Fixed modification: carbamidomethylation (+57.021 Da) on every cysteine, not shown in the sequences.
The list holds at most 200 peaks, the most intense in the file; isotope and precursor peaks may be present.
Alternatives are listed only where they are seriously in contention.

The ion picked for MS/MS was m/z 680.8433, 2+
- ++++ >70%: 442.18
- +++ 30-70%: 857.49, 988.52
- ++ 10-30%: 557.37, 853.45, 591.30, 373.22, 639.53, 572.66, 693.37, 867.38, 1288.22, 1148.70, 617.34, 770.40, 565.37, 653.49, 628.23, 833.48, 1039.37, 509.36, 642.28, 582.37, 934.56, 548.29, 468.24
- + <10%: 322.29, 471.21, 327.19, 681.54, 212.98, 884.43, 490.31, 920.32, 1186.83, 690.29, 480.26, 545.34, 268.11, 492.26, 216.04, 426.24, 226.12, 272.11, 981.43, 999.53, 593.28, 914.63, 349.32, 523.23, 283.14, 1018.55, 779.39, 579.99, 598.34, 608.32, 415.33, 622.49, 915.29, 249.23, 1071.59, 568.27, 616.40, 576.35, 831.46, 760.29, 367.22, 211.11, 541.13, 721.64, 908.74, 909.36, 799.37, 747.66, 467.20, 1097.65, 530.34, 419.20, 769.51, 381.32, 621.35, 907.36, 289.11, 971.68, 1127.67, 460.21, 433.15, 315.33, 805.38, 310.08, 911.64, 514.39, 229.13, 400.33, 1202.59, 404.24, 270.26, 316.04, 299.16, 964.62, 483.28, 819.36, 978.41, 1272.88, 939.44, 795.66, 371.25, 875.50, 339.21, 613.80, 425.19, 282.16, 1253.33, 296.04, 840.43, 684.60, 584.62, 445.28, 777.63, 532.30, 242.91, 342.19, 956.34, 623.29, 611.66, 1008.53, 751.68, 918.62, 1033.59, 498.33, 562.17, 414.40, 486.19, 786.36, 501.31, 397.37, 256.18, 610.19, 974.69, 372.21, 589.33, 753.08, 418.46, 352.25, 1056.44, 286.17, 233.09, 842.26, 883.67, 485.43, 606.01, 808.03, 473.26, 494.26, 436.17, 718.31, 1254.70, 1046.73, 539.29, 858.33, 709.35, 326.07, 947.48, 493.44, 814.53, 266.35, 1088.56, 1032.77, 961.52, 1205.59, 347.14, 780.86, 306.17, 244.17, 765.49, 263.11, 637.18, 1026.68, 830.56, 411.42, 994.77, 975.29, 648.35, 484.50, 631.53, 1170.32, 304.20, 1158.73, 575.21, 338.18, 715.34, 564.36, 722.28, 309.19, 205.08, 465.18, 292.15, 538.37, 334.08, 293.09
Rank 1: VICMSVNDPVAR
Match confidence: 99%
Formula: C56H97N17O18S2
Theoretical neutral mass: 1359.6639 Da
Matched intensity: 21%
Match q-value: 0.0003
Source protein: inorganic diphosphatase (CGC20_30685, A0A3S7WRH5)
Position in protein: 360-371
Species: Leishmania donovani
Observed mass: 1359.672 Da
Residues whose order the peaks leave open: V1-C3, P9-R12
Assigned peaks: y4 at 442.18, y5 at 557.37, y7 at 770.40, y8 at 857.49, y9 at 988.52, b3 at 373.22, b5 at 591.30, b6 at 690.29, b7-H2O at 786.36, y3-H2O or y6-H2O²⁺ at 327.19, y8+i at 858.33

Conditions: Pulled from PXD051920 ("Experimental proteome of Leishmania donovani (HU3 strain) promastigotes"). The sample was obtained from Leishmania donovani. Recorded for this sample: strain: HU3; material: promastigote cells; time: mid-logarithmic growth phase; medium: RPMI with 10% fetal bovine serum and hemin. The enzyme used for digestion was trypsin. Data acquired on LTQ Orbitrap Velos. Fragment masses are of low resolution, good to about 0.5 m/z.